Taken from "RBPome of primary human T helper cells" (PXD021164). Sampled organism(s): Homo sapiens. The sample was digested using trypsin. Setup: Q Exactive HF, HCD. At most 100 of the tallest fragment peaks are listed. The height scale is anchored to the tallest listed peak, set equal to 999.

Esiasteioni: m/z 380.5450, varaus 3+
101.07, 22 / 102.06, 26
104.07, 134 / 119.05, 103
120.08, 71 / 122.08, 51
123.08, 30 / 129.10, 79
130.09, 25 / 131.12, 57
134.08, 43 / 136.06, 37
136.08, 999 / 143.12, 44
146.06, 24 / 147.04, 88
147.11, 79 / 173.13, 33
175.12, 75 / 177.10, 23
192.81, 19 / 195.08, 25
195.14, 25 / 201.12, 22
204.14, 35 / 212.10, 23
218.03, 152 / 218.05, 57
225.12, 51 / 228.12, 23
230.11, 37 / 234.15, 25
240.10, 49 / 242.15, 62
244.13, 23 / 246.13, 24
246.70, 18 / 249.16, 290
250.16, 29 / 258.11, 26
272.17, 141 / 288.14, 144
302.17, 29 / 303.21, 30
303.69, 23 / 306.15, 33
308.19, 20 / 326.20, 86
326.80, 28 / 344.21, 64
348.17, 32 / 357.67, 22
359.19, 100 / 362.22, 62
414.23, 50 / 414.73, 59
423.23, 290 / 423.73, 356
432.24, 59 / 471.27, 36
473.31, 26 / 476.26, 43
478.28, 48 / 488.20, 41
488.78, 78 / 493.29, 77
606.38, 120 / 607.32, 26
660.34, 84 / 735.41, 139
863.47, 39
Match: YIQELW[+3.9949]RK
Estimated confidence: very likely, 90%
Modified residues: oxidation to kynurenine on W6 | Chemical formula: C53H82N14O14 | Explained intensity: 52% | Bonds covered: 7 of 7 | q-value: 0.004 | Protein: Large ribosomal subunit protein eL15 (RPL15, P61313) | Residues: 6-13 | Observed mass: 1138.613 Da | Order not shown by the fragments: none
Peak annotations:
101.07 immonium Q
102.06 immonium E
129.10 y(1)-H2O
130.09 y(1)-NH3
136.08 immonium Y
147.11 y(1)
242.15 int(IQ)
249.16 a(2)
303.21 y(2)
303.69 y(4)^2
423.23 y(6)-H2O^2
423.73 y(6)-NH3^2
432.24 y(6)^2
476.26 y(3)-NH3
488.78 y(7)^2
493.29 y(3)
606.38 y(4)
735.41 y(5)
863.47 y(6)